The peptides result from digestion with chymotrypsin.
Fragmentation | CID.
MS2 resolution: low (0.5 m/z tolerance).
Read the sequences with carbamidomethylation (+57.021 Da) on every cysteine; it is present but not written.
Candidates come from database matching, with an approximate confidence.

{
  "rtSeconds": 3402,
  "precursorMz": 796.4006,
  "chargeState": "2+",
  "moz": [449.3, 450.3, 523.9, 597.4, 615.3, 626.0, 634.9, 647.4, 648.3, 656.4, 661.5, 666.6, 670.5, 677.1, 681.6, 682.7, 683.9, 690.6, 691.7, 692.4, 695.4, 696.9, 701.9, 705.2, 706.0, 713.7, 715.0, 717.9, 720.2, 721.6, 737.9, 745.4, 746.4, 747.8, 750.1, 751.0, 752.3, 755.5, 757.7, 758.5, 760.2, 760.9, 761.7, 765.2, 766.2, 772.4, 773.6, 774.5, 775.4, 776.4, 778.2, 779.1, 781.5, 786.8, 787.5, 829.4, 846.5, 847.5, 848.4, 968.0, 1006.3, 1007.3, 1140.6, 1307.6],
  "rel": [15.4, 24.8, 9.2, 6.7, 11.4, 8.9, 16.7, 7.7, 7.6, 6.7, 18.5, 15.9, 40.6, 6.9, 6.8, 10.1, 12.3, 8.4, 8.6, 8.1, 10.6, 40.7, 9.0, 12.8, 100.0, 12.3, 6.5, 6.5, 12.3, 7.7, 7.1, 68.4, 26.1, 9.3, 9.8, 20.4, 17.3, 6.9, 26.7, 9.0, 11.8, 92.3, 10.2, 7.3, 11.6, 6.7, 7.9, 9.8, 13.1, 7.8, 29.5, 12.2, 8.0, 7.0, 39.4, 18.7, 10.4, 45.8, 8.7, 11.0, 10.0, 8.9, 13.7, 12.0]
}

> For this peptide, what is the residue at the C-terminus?
Tyrosine, i.e. Y.

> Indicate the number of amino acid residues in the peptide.
It has 14 residues.

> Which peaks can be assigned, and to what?
| m/z | ion |
|---|---|
| 626.0 | y11^2+ or b11-H2O^2+ |
| 670.5 | b12^2+ |
| 706.0 | b13^2+ |
| 745.4 | y7 |
| 787.5 | precursor-H2O^2+ |
| 829.4 | b7-H2O or y8-NH3 |
| 846.5 | y8 |
| 847.5 | b7 |
| 848.4 | b7 M+1 |
| 1140.6 | b10 |
| 1307.6 | y12 |

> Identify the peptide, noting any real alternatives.
HFGKEFTPPVQAAY
Estimated probability: 99%
Lower-ranked matches: none

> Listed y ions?
y7, y8 and y12.

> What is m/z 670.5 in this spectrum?
The annotation at m/z 670.5 is b12^2+, which stands for the first 12 residues (HFGKEFTPPVQA), charge 2+.

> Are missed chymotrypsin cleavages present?
Count: 2. Location: after F2 and F6.